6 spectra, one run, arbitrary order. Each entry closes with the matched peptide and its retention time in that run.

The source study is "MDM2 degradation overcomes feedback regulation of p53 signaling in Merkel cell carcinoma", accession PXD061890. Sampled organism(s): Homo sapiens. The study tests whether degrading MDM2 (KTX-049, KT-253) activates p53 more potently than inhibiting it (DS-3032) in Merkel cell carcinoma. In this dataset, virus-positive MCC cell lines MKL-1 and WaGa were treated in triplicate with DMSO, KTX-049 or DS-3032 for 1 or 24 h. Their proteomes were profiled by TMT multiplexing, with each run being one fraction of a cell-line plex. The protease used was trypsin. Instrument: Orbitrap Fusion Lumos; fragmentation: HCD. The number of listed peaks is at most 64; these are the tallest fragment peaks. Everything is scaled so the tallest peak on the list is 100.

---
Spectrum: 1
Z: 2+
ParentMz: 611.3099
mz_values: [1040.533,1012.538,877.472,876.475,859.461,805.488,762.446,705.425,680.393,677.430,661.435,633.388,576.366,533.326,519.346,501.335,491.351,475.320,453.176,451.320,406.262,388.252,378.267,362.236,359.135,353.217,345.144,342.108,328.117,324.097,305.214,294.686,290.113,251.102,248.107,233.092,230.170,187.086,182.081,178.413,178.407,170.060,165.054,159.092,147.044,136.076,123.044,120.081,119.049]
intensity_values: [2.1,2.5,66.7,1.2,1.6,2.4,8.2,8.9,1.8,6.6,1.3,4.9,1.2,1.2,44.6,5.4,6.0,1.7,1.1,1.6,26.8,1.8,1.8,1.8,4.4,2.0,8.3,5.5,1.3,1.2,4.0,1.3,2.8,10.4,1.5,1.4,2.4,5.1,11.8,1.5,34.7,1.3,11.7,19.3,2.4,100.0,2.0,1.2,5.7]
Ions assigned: y1 +Y at 182.081; y2 +Y at 345.144; b1 +[TMTpro]-T at 406.262; b2 +L at 519.346; b3 +W at 705.425; b4 +G at 762.446; b5 +D at 877.472; b6 +Y at 1040.533; b2-H2O at 501.335; b5-H2O at 859.461; a1 at 378.267; a2 at 491.351; a3 at 677.430; a6 at 1012.538; int(WGD) at 359.135; imm Y at 136.076; imm W at 159.092; whole tag at 305.214
Shortlist:
1) [TMTpro]-TLWGDYY [0.99]
tR = 52.0 min

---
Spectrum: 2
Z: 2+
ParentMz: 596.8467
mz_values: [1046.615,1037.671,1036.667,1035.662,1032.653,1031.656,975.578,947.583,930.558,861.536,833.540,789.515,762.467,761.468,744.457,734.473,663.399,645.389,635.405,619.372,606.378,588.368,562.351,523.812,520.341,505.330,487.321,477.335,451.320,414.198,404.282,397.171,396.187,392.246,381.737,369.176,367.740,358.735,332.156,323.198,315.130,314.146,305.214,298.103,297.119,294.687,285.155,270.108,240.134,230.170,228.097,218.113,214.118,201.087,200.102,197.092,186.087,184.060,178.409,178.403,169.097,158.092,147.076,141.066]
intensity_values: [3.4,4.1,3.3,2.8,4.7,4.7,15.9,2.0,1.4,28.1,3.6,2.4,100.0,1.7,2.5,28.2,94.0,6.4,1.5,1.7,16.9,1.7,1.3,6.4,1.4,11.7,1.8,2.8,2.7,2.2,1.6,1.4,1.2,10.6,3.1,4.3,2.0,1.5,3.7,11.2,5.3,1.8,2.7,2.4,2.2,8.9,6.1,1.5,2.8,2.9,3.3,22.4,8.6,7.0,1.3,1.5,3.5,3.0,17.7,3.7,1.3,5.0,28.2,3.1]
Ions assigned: y1 +Q at 147.076; y2 +A at 218.113; y3 +N at 332.156; b1 +[TMTpro]-S at 392.246; b2 +L at 505.330; b3 +T at 606.378; b4 +G at 663.399; b5 +V at 762.467; b6 +V at 861.536; b7 +N at 975.578; b8 +A at 1046.615; y2-H2O at 200.102; y2-NH3 at 201.087; y3-H2O at 314.146; y3-NH3 at 315.130; y4-NH3 at 414.198; b2-H2O at 487.321; b3-H2O at 588.368; b4-H2O at 645.389; b5-H2O at 744.457; a2 at 477.335; a4 at 635.405; a5 at 734.473; a6 at 833.540; a7 at 947.583; int(NA-CO) at 158.092; int(NA) at 186.087; int(VN) at 214.118; int(VNA) at 285.155; whole tag at 305.214
Shortlist:
1) [TMTpro]-SLTGVVNAQ [0.99]
tR = 22.7 min

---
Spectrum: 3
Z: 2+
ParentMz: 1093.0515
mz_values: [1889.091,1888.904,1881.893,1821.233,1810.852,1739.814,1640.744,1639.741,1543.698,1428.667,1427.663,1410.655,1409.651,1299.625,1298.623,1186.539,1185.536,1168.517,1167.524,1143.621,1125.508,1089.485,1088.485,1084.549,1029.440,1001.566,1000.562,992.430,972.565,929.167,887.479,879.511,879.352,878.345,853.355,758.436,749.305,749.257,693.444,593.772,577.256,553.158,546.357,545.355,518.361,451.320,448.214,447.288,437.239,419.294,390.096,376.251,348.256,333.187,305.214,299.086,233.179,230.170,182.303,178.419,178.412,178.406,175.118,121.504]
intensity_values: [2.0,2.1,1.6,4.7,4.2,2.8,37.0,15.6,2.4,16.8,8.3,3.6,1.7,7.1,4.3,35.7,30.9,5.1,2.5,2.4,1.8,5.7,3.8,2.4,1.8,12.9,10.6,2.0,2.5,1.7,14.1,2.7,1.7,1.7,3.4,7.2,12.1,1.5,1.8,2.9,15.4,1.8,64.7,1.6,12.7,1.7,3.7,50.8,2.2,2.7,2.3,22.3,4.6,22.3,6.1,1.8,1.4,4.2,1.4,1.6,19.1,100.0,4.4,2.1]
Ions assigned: y1 +R at 175.118; y3 +AS at 333.187; y4 +D at 448.214; y5 +E at 577.256; y7 +GD at 749.305; y8 +E at 878.345; y10 +PL at 1088.485; y11 +P at 1185.536; y12 +I at 1298.623; y13 +E at 1427.663; y15 +PD at 1639.741; b1 +[TMTpro]-A at 376.251; b2 +A at 447.288; b3 +V at 546.357; b5 +PD at 758.436; b6 +E at 887.479; b7 +I at 1000.562; y11-H2O at 1167.524; y11-NH3 at 1168.517; y13-H2O at 1409.651; a1 at 348.256; a2 at 419.294; a3 at 518.361; a7 at 972.565; int(EIPP) at 437.239; whole tag at 305.214; y8 13C at 879.352; b7 13C at 1001.566; y11 13C at 1186.539
Shortlist:
1) [TMTpro]-AAVPDEIPPLEGDEDASR [0.99]
tR = 40.5 min

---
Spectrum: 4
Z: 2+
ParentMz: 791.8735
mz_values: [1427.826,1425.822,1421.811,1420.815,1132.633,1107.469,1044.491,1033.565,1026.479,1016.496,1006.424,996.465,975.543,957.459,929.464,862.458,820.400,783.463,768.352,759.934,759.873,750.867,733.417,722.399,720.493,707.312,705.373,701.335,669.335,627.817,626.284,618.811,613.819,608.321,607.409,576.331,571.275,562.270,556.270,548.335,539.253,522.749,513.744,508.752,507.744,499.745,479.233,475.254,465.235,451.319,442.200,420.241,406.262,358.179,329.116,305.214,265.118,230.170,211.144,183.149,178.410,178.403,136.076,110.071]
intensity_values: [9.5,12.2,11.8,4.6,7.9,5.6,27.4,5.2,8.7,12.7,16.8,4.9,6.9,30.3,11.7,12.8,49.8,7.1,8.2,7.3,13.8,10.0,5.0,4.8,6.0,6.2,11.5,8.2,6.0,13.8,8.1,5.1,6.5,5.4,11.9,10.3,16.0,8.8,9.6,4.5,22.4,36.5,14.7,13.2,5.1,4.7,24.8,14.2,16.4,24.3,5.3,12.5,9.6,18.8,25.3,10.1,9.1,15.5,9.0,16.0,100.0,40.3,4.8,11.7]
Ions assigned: y2 +M[Oxidation]Y at 329.116; y3 +L at 442.200; y4 +P at 539.253; y5 +S at 626.284; b1 +[TMTpro]-D at 420.241; b3 +GV at 576.331; b4 +E at 705.373; b5 +D at 820.400; b6 +H at 957.459; b6++ at 479.233; b7 +S at 1044.491; b7++ at 522.749; b8++ +P at 571.275; b9++ +L at 627.817; b10++ +M[Oxidation] at 701.335; y2-CH4SO at 265.118; y4-CH4SO at 475.254; b7-H2O at 1026.479; b7-H2O++ at 513.744; b8-H2O++ at 562.270; b9-H2O++ at 618.811; a3 at 548.335; a6 at 929.464; a7 at 1016.496; precursor-CH4SO++ at 759.873; int(PL-CO) at 183.149; int(PL) at 211.144; int(PLM[Oxidation]) at 358.179; imm H at 110.071; imm Y at 136.076; whole tag at 305.214
Shortlist:
1) [TMTpro]-DGVEDHSPLM[Oxidation]Y [0.99]
tR = 17.9 min

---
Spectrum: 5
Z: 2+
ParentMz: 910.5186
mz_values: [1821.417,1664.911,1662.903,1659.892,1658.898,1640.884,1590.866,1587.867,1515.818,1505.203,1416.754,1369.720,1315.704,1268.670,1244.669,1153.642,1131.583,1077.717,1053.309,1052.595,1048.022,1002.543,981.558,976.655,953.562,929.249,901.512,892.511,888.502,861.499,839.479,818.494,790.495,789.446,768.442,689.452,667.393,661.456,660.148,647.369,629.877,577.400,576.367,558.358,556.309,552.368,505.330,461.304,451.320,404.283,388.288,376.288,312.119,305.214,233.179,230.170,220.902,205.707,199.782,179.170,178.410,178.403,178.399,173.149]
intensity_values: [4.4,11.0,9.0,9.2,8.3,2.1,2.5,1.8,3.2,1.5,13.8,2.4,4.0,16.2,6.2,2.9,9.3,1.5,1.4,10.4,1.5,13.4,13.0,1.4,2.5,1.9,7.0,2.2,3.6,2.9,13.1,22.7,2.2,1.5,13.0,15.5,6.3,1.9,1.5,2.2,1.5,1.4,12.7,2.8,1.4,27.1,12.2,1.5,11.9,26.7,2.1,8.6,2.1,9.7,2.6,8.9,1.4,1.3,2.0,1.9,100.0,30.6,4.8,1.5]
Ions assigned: y1 +K[TMTpro] at 451.320; y2 +T at 552.368; y3 +D at 667.393; y4 +T at 768.442; y5 +A at 839.479; y6 +Y at 1002.543; y7 +E at 1131.583; y8 +L at 1244.669; y9 +A at 1315.704; y10 +T at 1416.754; b1 +[TMTpro]-V at 404.283; b2 +T at 505.330; b3 +A at 576.367; b4 +L at 689.452; b5 +E at 818.494; b6 +Y at 981.558; b7 +A at 1052.595; b8 +T at 1153.642; b9 +D at 1268.670; b10 +T at 1369.720; b3-H2O at 558.358; a1 at 376.288; a4 at 661.456; a5 at 790.495; a6 at 953.562; precursor-H2O++ at 901.512; whole tag at 305.214
Shortlist:
1) [TMTpro]-VTALEYATDTK[TMTpro] [0.99]
tR = 39.5 min

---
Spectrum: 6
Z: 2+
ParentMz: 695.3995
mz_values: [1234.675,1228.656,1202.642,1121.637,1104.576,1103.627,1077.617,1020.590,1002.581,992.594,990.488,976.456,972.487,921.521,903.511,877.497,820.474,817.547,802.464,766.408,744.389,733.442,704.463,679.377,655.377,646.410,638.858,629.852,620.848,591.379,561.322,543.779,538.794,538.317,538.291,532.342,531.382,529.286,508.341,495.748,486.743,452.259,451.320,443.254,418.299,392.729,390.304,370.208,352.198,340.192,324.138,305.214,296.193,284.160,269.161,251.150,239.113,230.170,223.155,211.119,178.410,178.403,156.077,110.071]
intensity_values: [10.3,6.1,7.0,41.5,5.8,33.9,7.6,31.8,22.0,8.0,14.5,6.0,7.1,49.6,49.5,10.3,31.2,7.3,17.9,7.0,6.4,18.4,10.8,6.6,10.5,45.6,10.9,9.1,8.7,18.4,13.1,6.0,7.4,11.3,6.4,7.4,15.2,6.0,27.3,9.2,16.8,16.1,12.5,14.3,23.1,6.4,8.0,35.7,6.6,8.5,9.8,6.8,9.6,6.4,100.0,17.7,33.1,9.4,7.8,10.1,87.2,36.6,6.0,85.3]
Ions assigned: y2 +HL at 269.161; y3 +T at 370.208; y7 at 744.389; b1 +[TMTpro]-L at 418.299; b2 +L at 531.382; b3 +D at 646.410; b4 +S at 733.442; b5 +S at 820.474; b6 +T at 921.521; b7 +V at 1020.590; b8 +T at 1121.637; b9++ +H at 629.852; y2-H2O at 251.150; y3-H2O at 352.198; b5-H2O at 802.464; b6-H2O at 903.511; b7-H2O at 1002.581; b8-H2O at 1103.627; b9-H2O++ at 620.848; a1 at 390.304; a7 at 992.594; int(TH-CO) at 211.119; int(TH) at 239.113; imm H at 110.071; whole tag at 305.214
Shortlist:
1) [TMTpro]-LLDSSTVTHL [0.99]
tR = 47.2 min